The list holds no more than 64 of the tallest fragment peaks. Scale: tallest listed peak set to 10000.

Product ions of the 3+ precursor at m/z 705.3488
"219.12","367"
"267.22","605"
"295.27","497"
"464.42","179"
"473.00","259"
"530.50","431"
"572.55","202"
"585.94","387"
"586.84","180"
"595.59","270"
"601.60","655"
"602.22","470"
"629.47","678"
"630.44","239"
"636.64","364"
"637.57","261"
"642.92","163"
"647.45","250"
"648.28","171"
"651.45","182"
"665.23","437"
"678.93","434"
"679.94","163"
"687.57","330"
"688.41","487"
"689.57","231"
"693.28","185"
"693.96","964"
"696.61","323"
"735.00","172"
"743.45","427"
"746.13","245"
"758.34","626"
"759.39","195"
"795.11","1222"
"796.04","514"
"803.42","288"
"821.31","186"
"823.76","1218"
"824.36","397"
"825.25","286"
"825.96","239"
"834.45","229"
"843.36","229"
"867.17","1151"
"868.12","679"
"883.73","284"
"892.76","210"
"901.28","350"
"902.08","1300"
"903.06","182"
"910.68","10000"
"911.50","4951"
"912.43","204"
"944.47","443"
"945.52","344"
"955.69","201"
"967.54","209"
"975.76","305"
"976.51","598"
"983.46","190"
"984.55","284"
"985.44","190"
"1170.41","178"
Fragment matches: nothing assigned
Candidate: unidentified

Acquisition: Sampled organism(s): Bemisia tabaci. Experimental condition: material: whole adult insects; medium: cotton seedlings. The sample was digested using trypsin. Data acquired on LTQ Orbitrap Velos. Low-resolution MS/MS; allow 0.5 m/z on fragment masses.